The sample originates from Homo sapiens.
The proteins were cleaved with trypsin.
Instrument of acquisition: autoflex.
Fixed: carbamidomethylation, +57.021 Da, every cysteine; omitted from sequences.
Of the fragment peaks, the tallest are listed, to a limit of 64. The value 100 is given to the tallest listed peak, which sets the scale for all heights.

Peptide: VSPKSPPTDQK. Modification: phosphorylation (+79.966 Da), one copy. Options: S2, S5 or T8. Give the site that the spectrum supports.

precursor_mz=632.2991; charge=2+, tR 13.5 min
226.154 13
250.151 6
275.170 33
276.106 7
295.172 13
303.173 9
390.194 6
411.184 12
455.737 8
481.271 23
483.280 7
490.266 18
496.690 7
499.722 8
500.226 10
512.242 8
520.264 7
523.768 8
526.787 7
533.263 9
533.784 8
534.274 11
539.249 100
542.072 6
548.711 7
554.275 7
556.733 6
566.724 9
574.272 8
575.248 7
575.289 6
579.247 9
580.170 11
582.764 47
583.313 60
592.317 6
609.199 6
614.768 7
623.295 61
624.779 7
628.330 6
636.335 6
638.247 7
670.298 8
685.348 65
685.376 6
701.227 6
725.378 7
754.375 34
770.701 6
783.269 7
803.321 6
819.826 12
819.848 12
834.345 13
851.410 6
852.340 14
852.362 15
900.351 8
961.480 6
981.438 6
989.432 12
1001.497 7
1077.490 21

With the modification on S5 there is a fit to y9²⁺ at 539.249, y7 at 852.340 and y9 at 1077.490; with it on S2 there is not. The observation of b5 at 579.247 and y6 at 685.348 is consistent with S5 and inconsistent with T8. The site is S5, that is, VSPKS(ph)PPTDQK.

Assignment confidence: 0.99
Assigned peaks: int. PK (226.154), y2 (275.170), y3 (390.194), int. PPTD (411.184), b5-H3PO4 (481.271), y9-H3PO4²⁺ (490.266), y10-H3PO4²⁺ (533.784), y9²⁺ (539.249), b5 (579.247), y10²⁺ (582.764), prec-H3PO4²⁺ (583.313), prec-H2O²⁺ (623.295), y6 (685.348), y7-H3PO4 (754.375), y7-H2O (834.345), y7 (852.340), b9 (989.432), y9 (1077.490)